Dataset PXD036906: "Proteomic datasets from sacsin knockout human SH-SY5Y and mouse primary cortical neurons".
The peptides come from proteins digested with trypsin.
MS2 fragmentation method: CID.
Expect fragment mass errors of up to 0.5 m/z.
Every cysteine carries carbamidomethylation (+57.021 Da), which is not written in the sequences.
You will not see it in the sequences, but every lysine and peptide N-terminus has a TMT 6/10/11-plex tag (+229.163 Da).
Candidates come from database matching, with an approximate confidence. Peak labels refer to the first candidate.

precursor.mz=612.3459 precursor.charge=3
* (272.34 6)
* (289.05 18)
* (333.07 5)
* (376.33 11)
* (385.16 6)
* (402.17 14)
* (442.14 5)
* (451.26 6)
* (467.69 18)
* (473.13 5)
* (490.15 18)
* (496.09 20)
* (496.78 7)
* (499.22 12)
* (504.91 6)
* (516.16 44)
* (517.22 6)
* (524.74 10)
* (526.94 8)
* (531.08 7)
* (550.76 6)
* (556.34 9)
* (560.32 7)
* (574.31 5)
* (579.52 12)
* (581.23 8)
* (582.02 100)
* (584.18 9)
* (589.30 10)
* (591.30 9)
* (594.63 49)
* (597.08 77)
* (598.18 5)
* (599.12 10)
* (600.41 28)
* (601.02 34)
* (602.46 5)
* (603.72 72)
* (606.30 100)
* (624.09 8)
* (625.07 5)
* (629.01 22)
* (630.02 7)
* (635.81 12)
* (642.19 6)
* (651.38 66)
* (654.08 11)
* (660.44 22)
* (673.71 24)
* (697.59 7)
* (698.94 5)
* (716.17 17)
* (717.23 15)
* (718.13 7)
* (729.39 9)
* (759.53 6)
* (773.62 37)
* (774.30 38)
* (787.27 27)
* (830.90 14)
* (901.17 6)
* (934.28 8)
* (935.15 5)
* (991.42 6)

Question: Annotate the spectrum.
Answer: y2 289.05; y3 402.17; y8²⁺ 451.26; b7²⁺ 496.09; y4-NH3 499.22; y4 516.16; y4 isotope 517.22; y9²⁺ 524.74; b8²⁺ 560.32; y10²⁺ 589.30; b9-H2O²⁺ 594.63; b9²⁺ 603.72; precursor-H2O³⁺ 606.30; y5 629.01; y5 isotope 630.02; b10-H2O²⁺ 651.38; b10²⁺ 660.44; y6 716.17; b12²⁺ 774.30; b5 787.27; b13²⁺ 830.90; b6 934.28; b6 isotope 935.15; b7 991.42

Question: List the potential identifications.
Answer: LLTTEFGQSININR
Match confidence: very high, 99%

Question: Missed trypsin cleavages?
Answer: There are none.

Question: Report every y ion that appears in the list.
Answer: y2, y3, y4, y5, y6, y8, y9 and y10.